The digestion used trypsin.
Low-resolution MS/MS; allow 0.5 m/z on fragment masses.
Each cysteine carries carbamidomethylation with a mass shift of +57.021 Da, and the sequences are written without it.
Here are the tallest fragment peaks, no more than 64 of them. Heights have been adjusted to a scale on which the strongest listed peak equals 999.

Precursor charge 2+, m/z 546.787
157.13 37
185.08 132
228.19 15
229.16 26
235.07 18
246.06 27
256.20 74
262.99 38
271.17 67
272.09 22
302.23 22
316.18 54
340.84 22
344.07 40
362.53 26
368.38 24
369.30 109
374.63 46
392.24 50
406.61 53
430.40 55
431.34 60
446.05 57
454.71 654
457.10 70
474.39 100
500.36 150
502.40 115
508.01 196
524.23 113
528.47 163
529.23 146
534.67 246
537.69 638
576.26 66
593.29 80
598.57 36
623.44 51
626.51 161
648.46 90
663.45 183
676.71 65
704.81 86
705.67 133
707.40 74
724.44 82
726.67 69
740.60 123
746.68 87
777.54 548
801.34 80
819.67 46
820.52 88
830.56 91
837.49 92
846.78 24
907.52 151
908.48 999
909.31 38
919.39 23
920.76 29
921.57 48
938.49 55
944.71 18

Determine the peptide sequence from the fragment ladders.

Precursor neutral mass is 1091.559 Da (m/z 546.787, charge state 2+).

y ions in order from the C-terminus, measured from water plus a proton (19.018):
y(n) 256.20: +237.18 = unidentified residues
y(n) 369.30: +113.10 = L/I
y(n) 500.36: +131.06 = M
y(n) 663.45: +163.09 = Y
y(n) 777.54: +114.09 = N
y(n) 908.48: +130.94 = M
Going from the last y ion to the whole peptide (MH+): 184.09 = possibly A + L/I, or P + S (order not shown)

b series, reading in from the N-terminus, initial value a proton (1.007):
b2 185.08: +184.07 = possibly A + L/I, or P + S (order not shown)
b3 316.18: +131.10 = M
b4 430.40: +114.22 = N
b5 593.29: +162.89 = Y
b6 724.44: +131.15 = M
b7 837.49: +113.05 = L/I
b8 938.49: +101.00 = T
Final b -> MH+ less water: 136.07 = unidentified residues

These steps get as far as [184.07 Da]MNYMLT[136.07 Da], leaving the gaps open. L is written for L/I.

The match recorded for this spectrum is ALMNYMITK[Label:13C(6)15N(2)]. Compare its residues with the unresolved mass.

- AL: calculated 184.121, observed 184.07
- K[Label:13C(6)15N(2)]: calculated 136.109, observed 136.07
Total: 1091.560 Da calculated, 1091.559 Da from the precursor.

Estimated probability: 0.99
Interpreted peaks: {"a2": 157.13, "b2": 185.08, "y2": 256.20, "b3": 316.18, "y3": 369.30, "b4": 430.40, "y7^2": 454.71, "y4": 500.36, "y8-18^2": 502.40, "precursor-18^2": 537.69, "b5-17": 576.26, "b5": 593.29, "y5": 663.45, "b6-17": 707.40, "b6": 724.44, "y6": 777.54, "b7-17": 820.52, "b7": 837.49, "y7": 908.48, "y7 13C": 909.31, "b8-17": 921.57, "b8": 938.49}